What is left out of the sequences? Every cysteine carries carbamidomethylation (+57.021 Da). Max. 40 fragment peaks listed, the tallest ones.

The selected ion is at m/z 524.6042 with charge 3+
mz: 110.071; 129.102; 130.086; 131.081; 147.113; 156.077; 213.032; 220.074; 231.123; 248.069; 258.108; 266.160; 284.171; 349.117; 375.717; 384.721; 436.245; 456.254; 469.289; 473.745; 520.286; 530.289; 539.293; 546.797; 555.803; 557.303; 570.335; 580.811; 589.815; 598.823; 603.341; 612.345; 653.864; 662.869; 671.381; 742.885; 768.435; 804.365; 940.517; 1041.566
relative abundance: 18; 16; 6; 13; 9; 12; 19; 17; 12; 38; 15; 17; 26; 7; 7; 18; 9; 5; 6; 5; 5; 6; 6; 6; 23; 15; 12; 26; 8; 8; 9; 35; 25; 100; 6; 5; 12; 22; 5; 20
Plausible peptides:
* SCTLARDPTTGKHK [99%]
Molecular formula: C64H110N22O22S
Calculated monoisotopic mass: 1570.7886 Da
Precursor error: +1.4 ppm
Order taken from the database: R6-D7, G11-K12
Identified fragments:
mz,ion
147.11,y1
284.17,y2
469.29,y4
570.34,y5
671.38,y6
768.44,y7
384.72,y7++
520.29,y9++
555.80,y10++
612.35,y11++
662.87,y12++
742.89,y13++
248.07,b2
349.12,b3
804.37,b7
129.10,y1-H2O
130.09,y1-NH3
266.16,y2-H2O
375.72,y7-H2O++
546.80,y10-H2O++
603.34,y11-H2O++
653.86,y12-H2O++
220.07,a2
456.25,internal LARD
110.07,imm. H

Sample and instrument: Species in the dataset: Homo sapiens and Mus musculus. The sample was digested using trypsin. Run on Q Exactive.